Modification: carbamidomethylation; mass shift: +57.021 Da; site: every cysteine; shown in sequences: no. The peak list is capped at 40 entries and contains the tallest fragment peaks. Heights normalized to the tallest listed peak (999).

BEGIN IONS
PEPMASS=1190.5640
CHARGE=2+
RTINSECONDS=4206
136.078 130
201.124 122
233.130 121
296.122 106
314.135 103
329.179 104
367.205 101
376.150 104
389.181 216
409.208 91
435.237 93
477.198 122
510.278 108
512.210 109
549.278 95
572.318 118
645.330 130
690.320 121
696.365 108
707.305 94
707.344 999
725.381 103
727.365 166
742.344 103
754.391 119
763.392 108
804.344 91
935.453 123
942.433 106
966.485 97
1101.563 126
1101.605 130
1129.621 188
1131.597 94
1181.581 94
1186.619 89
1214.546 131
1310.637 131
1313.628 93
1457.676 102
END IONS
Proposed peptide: YPDTPVSYFEFVIDPNSFSR, 90%
Molecular formula: C112H154N24O34
Precursor mass error: +3.2 ppm
Bonds covered: 6 of 19
Organism: Mus musculus
Observed mass: 2379.113 Da
Peak labels: 707.344 (y_6) | 1310.637 (y_11) | 136.078 (imm(Y)) | 935.453 (y_8) | 477.198 (b_4) | 690.320 (y_6-NH3) | 233.130 (a_2) | 296.122 (internal PDT-H2O) | 376.150 (b_3) | 314.135 (internal PDT) | 742.344 (b_7-H2O) | 1181.581 (y_10)

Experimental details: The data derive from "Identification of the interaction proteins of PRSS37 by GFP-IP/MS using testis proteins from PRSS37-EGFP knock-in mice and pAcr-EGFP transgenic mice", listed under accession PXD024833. The sample was taken from Mus musculus. The sample: material: testis; genotype: PRSS37-EGFP knock-in heterozygous; extract: anti-GFP immunoprecipitation. Cleaved with trypsin. Instrument for these spectra: TripleTOF 5600.